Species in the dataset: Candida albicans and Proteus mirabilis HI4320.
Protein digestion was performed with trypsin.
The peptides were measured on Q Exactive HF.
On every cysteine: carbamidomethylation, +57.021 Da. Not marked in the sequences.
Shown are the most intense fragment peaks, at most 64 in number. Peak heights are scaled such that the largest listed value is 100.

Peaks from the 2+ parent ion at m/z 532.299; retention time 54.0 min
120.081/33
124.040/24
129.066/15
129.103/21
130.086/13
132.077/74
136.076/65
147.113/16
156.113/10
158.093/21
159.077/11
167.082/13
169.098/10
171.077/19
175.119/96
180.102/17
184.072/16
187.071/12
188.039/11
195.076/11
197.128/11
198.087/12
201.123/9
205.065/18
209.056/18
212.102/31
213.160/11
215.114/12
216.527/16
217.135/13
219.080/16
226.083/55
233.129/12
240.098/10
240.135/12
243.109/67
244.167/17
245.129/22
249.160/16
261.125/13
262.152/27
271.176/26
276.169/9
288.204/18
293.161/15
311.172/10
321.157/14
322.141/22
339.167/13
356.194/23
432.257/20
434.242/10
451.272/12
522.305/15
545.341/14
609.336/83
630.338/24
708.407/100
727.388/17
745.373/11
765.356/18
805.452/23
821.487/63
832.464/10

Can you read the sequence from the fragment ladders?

From precursor m/z 532.299 and charge 2+, the neutral mass comes to 1062.583 Da.

y series, read from the C-terminus, starting from water plus a proton (19.018):
y1 175.119: +156.101 = R
y2 288.204: +113.085 = L/I
y3 451.272: +163.068 = Y
y4 522.305: +71.033 = A
y5 609.336: +87.031 = S
y6 708.407: +99.071 = V
y7 821.487: +113.080 = L/I
From the last y ion up to MH+: 242.10 = a gap that fits N + Q (order open)

b ions, from the N-terminus, starting at a proton (1.007):
b2 243.109: +242.102 = a gap that fits N + Q (order open)
b3 356.194: +113.085 = L/I

The steps fix <242.102>LVSAYLR, where a mass stands for residues that they leave open. Mass does not tell L from I, so L stands for either.

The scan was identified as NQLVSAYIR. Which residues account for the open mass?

Gap 242.102 -> NQ (242.102)
Calculated mass 1062.582 Da; observed 1062.583 Da.

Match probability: 0.99
Peak assignments: Y immonium (136.08) | y1-NH3 (158.09) | internal-SA (159.08) | y1 (175.12) | internal-LV (213.16) | a2 (215.11) | b2-NH3 (226.08) | b2 (243.11) | y2-NH3 (271.18) | y2 (288.20) | internal-SAY (322.14) | b3-NH3 (339.17) | b3 (356.19) | y3-NH3 (434.24) | y3 (451.27) | y4 (522.31) | y5 (609.34) | y6 (708.41) | y7 (821.49)